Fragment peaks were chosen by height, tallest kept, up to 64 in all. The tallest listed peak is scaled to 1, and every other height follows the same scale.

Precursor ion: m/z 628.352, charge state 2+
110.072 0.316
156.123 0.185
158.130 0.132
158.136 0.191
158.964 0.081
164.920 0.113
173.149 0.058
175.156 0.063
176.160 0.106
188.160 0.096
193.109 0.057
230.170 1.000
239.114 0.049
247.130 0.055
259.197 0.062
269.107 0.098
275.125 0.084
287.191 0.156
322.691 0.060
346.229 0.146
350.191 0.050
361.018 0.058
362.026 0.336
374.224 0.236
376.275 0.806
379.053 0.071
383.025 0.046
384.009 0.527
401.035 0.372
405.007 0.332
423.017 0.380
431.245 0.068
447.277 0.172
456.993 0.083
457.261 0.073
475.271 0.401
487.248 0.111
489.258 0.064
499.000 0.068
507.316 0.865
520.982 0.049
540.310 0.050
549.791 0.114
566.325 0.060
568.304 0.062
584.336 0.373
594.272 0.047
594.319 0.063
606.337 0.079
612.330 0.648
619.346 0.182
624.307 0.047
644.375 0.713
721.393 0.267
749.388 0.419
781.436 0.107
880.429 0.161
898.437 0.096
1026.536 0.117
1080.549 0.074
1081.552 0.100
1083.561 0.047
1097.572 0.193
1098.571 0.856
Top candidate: (+229.16)-GSTHHMK(+229.16)
Probability: 99%
Mods: a TMT 6/10/11-plex tag on the N-terminus and a TMT 6/10/11-plex tag on K7
Calculated monoisotopic mass: 1254.6909 Da
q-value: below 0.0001
Measured neutral mass: 1254.689 Da
Peak labels: 230.170 is tag ion; 507.316 is y2; 376.275 is y1; 644.375 is y3; 612.330 is b4; 749.388 is b5; 475.271 is b3; 584.336 is a4; 110.072 is Imm-H; 721.393 is a5; 374.224 is b2; 619.346 is precursor-H2O²⁺; 447.277 is a3; 880.429 is b6; 287.191 is b1; 346.229 is a2; 781.436 is y4; 269.107 is internal-HM; 275.125 is internal-HH; 457.261 is b3-H2O; 594.319 is b4-H2O; 259.197 is a1; 247.130 is internal-HH-CO; 239.114 is internal-TH

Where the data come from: The sample under study is from Mus musculus. Sample conditions: material: CD4+ T cell blasts; extract: streptavidin affinity purification; mixed: p110δ-AviTag vs control pull-down, unstimulated vs TCR-stimulated. The peptides result from digestion with trypsin. Instrument and fragmentation method: Q Exactive Plus, HCD.